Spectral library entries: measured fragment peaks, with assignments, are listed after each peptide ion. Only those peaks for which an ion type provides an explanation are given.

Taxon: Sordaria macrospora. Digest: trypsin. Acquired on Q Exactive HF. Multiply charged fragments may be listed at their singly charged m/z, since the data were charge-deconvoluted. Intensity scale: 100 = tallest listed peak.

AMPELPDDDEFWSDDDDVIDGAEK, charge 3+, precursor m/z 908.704
203.086;10 b(2)
244.094;9 int. DGA
258.146;30 y(2)-H2O
276.156;33 y(2)
328.115;19 int. PDD
330.129;12 int. DDV
340.188;92 int. PEL
346.088;18 int. DDD
347.193;12 y(3)
404.215;100 y(4)
429.182;15 b(4)
443.143;52 int. PDDD
519.242;81 y(5)
542.264;19 b(5)
572.184;33 int. PDDDE
632.327;83 y(6)
667.292;13 int. PELPDD
719.253;24 int. PDDDEF
731.396;30 y(7)
846.424;26 y(8)
961.447;21 y(9)
1076.473;25 y(10)
1191.503;32 y(11)
1278.533;70 y(12)
1464.600;9 y(13)
How sure: good, 90%